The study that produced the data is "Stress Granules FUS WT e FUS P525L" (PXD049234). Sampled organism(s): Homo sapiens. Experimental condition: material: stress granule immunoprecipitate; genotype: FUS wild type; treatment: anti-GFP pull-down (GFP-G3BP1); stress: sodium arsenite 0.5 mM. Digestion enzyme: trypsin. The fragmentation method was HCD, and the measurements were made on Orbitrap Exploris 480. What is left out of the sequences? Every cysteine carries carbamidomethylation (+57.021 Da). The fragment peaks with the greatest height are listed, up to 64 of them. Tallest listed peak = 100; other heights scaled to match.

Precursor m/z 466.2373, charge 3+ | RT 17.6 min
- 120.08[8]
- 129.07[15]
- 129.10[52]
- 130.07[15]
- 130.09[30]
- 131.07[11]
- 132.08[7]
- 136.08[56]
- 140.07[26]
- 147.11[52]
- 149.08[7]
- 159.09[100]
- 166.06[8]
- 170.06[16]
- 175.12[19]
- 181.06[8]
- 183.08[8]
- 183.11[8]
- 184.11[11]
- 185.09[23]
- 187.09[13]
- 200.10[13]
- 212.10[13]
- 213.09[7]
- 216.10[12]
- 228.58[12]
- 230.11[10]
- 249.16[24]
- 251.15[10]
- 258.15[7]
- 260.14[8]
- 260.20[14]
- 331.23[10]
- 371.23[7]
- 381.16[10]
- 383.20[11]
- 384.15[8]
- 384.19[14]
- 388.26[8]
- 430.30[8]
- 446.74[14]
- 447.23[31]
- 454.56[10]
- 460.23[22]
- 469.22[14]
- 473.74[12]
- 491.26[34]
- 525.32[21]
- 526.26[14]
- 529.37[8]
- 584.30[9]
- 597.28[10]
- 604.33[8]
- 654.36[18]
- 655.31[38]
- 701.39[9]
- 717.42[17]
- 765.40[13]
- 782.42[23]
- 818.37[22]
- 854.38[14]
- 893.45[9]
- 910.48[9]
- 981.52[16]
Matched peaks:
* 147.11 = y1
* 260.20 = y2
* 388.26 = y3
* 525.32 = y4
* 654.36 = y5
* 782.42 = y6
* 910.48 = y7
* 981.52 = y8
* 491.26 = y8++
* 584.30 = y9++
* 230.11 = b2
* 129.10 = y1-H2O
* 130.09 = y1-NH3
* 371.23 = y3-NH3
* 765.40 = y6-NH3
* 383.20 = y6-NH3++
* 893.45 = y7-NH3
* 446.74 = y7-H2O++
* 447.23 = y7-NH3++
* 212.10 = b2-H2O
* 213.09 = b2-NH3
* 469.22 = b4-H2O
* 597.28 = b5-H2O
* 854.38 = b7-H2O
* 460.23 = parent-H2O+++
* 200.10 = int AQ
* 159.09 = Imm-W
What it could be:
* QTWAQQEHQLK	99%
Modifications: none
Molecular formula: C61H93N19O19
Calculated mass: 1395.6895 Da
Precursor mass error: +0.4 ppm
Source protein: Centrobin (CNTROB, Q8N137)
Location: 360-370
Measured neutral mass: 1395.690 Da